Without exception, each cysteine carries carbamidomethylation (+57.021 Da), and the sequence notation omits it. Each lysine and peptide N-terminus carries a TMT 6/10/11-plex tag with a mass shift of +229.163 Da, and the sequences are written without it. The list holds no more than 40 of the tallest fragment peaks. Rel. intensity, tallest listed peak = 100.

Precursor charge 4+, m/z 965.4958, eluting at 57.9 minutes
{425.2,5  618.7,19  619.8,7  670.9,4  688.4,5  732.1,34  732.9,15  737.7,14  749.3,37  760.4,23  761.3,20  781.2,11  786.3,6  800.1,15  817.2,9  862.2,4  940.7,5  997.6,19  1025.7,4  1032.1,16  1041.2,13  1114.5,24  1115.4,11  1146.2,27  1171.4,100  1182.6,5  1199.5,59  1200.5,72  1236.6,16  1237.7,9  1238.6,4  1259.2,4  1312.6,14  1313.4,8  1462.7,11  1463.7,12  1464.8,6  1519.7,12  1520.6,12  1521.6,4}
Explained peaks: y3 +YSR at 425.2; y10 at 1236.6; y10++ at 618.7; y12 +PE at 1462.7; y12++ at 732.1; y13 +G at 1519.7; y13++ at 760.4; y14++ +L at 817.2; b5 at 786.3; b11++ at 670.9; b12++ +R at 749.3; b16++ at 940.7; b19++ +LSF at 1114.5; b21++ +LG at 1199.5; b23++ +PE at 1312.6; y10 iso1 at 1237.7; y12 iso1 at 1463.7; y13 iso1 at 1520.6
Top hit: AQDEIPALSVSRPQTGLSFLGPEPEDLEDLYSR
Probability: 0.90
Modifications: only the fixed ones | Cleavages seen: 9 of 32 | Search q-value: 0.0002 | Organism: Homo sapiens | Order not shown by the fragments: A1-I5, P6-S11, P13-G16, L17-F19, P22-E23, P24-L30, Y31-R33

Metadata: The origin of the sample is Homo sapiens. Lysates reduced (TCEP), alkylated (iodoacetamide), SP3 on-bead Lys-C/trypsin digestion, TMT labelling, pooling, high-pH reversed-phase fractionation into 24 fractions; LC-MS/MS with FAIMS on Orbitrap Fusion. Sample conditions: material: cell line lysate. The digesting enzyme was trypsin. Setup: Orbitrap Fusion, CID. Expect fragment mass errors of up to 0.5 m/z.